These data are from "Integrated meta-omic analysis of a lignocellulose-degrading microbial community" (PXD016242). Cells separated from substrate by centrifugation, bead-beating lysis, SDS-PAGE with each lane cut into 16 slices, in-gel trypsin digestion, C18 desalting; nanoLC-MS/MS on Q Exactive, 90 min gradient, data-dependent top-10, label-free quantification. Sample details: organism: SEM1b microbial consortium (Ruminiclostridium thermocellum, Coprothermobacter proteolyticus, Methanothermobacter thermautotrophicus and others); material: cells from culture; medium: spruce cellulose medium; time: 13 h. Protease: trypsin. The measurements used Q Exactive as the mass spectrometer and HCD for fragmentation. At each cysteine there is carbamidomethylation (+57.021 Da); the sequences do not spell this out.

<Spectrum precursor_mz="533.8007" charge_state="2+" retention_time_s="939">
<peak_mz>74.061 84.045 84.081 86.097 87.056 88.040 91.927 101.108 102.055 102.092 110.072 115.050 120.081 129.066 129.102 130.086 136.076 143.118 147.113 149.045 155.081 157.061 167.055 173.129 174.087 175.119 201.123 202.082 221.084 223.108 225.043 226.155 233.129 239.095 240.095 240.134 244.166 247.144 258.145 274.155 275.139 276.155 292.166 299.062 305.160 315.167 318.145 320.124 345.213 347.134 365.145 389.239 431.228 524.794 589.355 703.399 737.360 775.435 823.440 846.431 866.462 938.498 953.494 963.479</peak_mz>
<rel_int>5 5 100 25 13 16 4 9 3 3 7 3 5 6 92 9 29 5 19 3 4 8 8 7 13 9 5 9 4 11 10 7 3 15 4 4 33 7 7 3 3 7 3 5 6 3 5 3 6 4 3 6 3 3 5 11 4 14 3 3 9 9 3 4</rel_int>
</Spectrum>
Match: KYGPYLTPK
ID confidence: 99%
Also possible: nothing close
Elemental formula: C52H79N11O13
Calculated monoisotopic mass: 1065.5859 Da
Matched intensity: 58%
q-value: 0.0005
Organism: Acetivibrio thermocellus
What each peak is: y1 = 147.113; y2 = 244.166; y3 = 345.213; y7 = 775.435; y8 = 938.498; b2 = 292.166; b7 = 823.440; y1-H2O = 129.102; y1-NH3 = 130.086; y2-H2O = 226.155; b2-H2O = 274.155; b2-NH3 = 275.139; a1 = 101.108; precursor-H2O^2 = 524.794; int YGP = 318.145; int GPYL = 431.228; imm(T) = 74.061; imm(K-NH3) = 84.081; imm(L/I) = 86.097; imm(Y) = 136.076